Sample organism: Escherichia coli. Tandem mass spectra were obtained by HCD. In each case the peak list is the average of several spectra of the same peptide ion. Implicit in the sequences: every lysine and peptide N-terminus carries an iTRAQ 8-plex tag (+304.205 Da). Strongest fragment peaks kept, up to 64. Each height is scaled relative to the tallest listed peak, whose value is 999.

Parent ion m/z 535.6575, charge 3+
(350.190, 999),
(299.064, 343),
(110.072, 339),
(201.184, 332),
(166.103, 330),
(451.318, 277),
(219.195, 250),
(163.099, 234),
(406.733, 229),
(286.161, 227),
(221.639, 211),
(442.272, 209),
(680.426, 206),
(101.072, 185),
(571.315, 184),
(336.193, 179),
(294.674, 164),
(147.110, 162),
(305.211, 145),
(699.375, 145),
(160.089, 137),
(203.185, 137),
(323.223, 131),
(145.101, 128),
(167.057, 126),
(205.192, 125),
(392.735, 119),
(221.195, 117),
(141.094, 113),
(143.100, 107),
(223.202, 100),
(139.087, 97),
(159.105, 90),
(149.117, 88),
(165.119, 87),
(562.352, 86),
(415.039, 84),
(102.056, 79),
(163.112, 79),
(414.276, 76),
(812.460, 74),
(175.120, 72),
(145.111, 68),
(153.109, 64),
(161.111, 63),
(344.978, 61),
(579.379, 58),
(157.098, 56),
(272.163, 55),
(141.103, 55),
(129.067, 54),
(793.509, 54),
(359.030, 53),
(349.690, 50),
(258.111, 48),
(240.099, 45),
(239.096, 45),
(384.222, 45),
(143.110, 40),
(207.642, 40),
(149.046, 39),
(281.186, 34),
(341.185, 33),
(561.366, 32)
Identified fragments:
m/z 101.07: immonium Q
m/z 102.06: immonium E
m/z 110.07: immonium H
m/z 221.64: b1²⁺
m/z 286.16: b2²⁺
m/z 305.21: tag ion
m/z 341.19: b3-H2O²⁺
m/z 350.19: b3²⁺
m/z 406.73: b4²⁺
m/z 414.28: a1
m/z 442.27: b1
m/z 451.32: y1
m/z 561.37: y2-H2O
m/z 562.35: y2-NH3
m/z 571.32: b2
m/z 579.38: y2
m/z 680.43: y3
m/z 699.38: b3
m/z 793.51: y4
m/z 812.46: b4
First choice: HEQLITQK (confidence 99%)
Mods: only the fixed ones
Monoisotopic mass: 1603.9507 Da